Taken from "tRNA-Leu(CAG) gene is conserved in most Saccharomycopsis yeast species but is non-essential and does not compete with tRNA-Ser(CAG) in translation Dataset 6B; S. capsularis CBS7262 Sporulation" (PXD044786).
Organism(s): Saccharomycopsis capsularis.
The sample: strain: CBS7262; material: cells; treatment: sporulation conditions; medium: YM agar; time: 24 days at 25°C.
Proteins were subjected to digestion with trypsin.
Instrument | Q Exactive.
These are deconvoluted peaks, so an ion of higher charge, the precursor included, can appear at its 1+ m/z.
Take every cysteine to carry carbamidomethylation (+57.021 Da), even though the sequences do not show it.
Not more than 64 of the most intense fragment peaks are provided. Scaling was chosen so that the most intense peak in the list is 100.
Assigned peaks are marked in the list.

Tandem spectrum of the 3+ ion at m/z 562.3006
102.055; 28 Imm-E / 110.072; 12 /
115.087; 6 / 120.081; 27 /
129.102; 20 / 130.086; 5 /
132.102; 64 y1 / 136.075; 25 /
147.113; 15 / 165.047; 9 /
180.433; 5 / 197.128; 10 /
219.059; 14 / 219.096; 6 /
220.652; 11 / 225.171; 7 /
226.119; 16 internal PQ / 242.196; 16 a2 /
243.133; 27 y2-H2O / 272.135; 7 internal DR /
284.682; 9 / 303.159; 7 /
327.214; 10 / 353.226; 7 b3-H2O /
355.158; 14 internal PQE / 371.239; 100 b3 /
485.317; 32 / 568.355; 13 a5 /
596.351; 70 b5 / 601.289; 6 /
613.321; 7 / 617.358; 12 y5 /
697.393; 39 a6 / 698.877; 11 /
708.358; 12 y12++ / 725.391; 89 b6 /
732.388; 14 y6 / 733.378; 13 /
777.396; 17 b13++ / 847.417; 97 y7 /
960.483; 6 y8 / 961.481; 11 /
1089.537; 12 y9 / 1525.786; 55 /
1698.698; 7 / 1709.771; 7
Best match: RLTPQEIDDRLSEL (0.99)
Modified residues: none
Molecular formula: C71H121N21O26
Theoretical neutral mass: 1683.8792 Da
Precursor mass error: +0.5 ppm
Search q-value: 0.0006
Neutral mass: 1683.880 Da